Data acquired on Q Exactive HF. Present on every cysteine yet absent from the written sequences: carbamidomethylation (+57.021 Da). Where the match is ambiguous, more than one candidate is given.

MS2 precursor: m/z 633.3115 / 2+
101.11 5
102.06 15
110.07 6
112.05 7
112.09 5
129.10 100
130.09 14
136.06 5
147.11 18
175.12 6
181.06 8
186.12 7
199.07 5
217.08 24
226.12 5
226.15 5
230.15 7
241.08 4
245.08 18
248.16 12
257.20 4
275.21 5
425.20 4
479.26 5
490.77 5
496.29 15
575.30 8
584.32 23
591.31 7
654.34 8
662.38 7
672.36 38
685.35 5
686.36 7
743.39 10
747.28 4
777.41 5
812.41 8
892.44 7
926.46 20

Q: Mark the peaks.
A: 101.11 is a1; 102.06 is imm. E; 129.10 is y1-H2O; 130.09 is y1-NH3; 147.11 is y1; 230.15 is y2-H2O; 248.16 is y2; 425.20 is int. PPTE; 496.29 is b5-H3PO4; 575.30 is y5; 584.32 is precursor-H3PO4^2; 654.34 is y6-H2O; 672.36 is y6; 743.39 is y7; 812.41 is y8-H3PO4; 926.46 is y9-H3PO4

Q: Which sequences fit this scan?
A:
1. KINS[Phospho]APPTETK: 0.99

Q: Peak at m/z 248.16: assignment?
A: At m/z 248.16: y2, corresponding to the last 2 residues (TK), charge 1+.

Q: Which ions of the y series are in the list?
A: y1, y2, y5, y6 and y7.

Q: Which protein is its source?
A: Bromodomain adjacent to zinc finger domain protein 1A (BAZ1A, Q9NRL2), residues 1317 to 1327.